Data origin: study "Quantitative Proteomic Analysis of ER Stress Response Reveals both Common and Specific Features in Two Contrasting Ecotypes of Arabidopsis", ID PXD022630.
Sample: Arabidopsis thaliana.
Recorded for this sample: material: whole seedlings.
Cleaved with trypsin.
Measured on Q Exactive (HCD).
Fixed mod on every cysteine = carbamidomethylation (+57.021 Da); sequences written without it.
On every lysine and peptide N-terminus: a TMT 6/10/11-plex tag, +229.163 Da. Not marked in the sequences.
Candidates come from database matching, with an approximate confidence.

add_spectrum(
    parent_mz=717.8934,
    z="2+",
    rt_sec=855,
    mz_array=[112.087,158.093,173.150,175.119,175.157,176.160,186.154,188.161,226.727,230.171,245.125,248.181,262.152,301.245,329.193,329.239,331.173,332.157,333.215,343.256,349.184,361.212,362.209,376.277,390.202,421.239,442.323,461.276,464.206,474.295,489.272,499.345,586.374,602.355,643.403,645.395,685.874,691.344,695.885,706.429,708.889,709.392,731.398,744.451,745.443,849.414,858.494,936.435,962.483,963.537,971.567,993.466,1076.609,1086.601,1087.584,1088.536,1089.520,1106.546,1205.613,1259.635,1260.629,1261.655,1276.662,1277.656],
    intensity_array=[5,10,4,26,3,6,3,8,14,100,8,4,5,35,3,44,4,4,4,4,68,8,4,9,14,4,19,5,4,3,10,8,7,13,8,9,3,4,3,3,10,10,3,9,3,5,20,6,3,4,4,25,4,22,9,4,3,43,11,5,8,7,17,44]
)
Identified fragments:
175.119: y(1)
262.152: y(2)
349.184: y(3)
464.206: y(4)
691.344: y(6)
849.414: y(8)
936.435: y(9)
993.466: y(10)
1106.546: y(11)
329.239: b(1)
442.323: b(2)
499.345: b(3)
586.374: b(4)
643.403: b(5)
744.451: b(6)
858.494: b(7)
971.567: b(8)
1086.601: b(9)
158.093: y(1)-NH3
245.125: y(2)-NH3
331.173: y(3)-H2O
332.157: y(3)-NH3
1088.536: y(11)-H2O
1089.520: y(11)-NH3
301.245: a(1)
708.889: p-H2O 2+
709.392: p-NH3 2+
112.087: R-NH3 immonium
230.171: whole tag
745.443: b(6) iso1
Leading candidate: VLGSGTNLDSSR
Est. probability: 0.90
Other candidates: n/a
Modifications: only the fixed ones | Molecular formula: C56[13C]4H104N17[15N]O22 | Theoretical neutral mass: 1433.7677 Da | Mass error: +3.2 ppm | Explained intensity: 67% | Measured neutral mass: 1433.772 Da | Residues the ladder does not order: none